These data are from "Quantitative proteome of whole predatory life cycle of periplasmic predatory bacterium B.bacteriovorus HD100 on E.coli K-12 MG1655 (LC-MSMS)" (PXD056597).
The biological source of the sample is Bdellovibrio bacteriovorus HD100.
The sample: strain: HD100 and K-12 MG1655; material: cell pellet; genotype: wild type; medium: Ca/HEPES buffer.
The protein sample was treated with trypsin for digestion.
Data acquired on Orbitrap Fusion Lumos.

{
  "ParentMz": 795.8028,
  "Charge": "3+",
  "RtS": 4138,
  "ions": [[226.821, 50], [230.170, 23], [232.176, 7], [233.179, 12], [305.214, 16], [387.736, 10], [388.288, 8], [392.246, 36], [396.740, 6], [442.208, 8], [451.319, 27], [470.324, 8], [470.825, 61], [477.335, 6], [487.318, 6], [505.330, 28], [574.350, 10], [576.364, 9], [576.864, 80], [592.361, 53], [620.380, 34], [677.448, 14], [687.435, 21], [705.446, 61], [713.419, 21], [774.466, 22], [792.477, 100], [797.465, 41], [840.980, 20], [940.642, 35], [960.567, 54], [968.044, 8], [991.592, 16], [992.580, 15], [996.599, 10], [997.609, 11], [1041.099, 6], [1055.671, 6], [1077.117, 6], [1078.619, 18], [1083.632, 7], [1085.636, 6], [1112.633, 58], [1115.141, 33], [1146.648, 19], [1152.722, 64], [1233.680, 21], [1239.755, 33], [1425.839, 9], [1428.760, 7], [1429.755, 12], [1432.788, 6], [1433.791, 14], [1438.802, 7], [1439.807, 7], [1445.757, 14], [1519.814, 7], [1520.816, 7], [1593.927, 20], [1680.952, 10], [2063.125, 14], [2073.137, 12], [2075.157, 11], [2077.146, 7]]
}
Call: (+304.21)-SISISPAWSPDGK(+304.21)K(+304.21) (near certain, 99%)
Mods: a TMTpro tag on the N-terminus, a TMTpro tag on K13 and a TMTpro tag on K14
Precursor mass error: -0.8 ppm
Cleavages seen: 11 of 13
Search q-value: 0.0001
Protein: Tol-Pal system protein TolB (tolB, Q6MRB2)
Residues: 216-229
Species: Bdellovibrio bacteriovorus
Neutral mass: 2384.387 Da
Residues the ladder does not order: P6-A7, G12-K13
Identified fragments: y1+ = 451.319; y3+ = 940.642; y3++ = 470.825; y4+ = 1055.671; y5+ = 1152.722; y5++ = 576.864; y6+ = 1239.755; y6++ = 620.380; y7+ = 1425.839; y7++ = 713.419; y9+ = 1593.927; y9++ = 797.465; y10+ = 1680.952; y10++ = 840.980; b1+ = 392.246; b2+ = 505.330; b3+ = 592.361; b4+ = 705.446; b5+ = 792.477; b7+ = 960.567; b8+ = 1146.648; b9+ = 1233.680; b11+ = 1445.757; b13++ = 968.044; b2-H2O+ = 487.318; b3-H2O+ = 574.350; b4-H2O+ = 687.435; b5-H2O+ = 774.466; a2+ = 477.335; a4+ = 677.448; internal SPAW = 442.208; tag ion = 305.214